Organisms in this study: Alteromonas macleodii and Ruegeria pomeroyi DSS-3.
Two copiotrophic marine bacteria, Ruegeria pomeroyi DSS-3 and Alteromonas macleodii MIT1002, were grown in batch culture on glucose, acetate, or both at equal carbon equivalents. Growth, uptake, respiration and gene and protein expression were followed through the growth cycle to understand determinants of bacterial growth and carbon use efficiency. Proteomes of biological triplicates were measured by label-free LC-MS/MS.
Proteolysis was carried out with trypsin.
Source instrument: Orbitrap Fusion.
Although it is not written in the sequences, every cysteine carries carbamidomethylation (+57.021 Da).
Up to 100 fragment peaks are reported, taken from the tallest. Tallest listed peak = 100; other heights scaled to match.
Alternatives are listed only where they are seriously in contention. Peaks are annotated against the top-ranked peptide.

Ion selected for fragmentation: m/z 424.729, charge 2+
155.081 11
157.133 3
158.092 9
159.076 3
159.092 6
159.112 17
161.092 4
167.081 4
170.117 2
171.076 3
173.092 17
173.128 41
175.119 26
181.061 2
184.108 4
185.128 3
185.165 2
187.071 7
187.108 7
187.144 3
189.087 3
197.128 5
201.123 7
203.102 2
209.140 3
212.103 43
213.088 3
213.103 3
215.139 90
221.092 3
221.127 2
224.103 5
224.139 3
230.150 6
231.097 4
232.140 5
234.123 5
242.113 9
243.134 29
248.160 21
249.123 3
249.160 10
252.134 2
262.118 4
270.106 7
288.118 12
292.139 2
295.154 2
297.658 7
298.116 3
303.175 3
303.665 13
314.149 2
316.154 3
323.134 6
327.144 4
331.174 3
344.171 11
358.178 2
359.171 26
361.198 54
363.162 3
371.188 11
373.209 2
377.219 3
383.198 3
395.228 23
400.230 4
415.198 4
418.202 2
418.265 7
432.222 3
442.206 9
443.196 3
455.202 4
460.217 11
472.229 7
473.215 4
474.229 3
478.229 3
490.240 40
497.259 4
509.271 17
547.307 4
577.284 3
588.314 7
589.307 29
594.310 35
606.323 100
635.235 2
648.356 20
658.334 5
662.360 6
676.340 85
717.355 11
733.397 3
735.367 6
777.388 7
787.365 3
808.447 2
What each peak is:
248.160 y2
395.228 y3
509.271 y4
606.323 y5
303.665 y5²⁺
735.367 y6
243.134 b2
230.150 y2-H2O
377.219 y3-H2O
588.314 y5-H2O
295.154 y5-NH3²⁺
717.355 y6-H2O
215.139 a2
359.171 internal PNF
460.217 internal PNFT
Candidate: IEPNFTK (confidence 99%)
Chemical formula: C39H61N9O12; Calculated monoisotopic mass: 847.4440 Da; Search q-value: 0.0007; Taxon: Ruegeria pomeroyi; Observed mass: 847.443 Da; Order not shown by the fragments: T6-K7
Probable co-eluting peptide: ATSVEWR, 2+, precursor 424.72. Ions: b2 173.092, y1 175.119, y2 361.198, y3 490.240, y4 589.307, y5 676.340, y6 777.388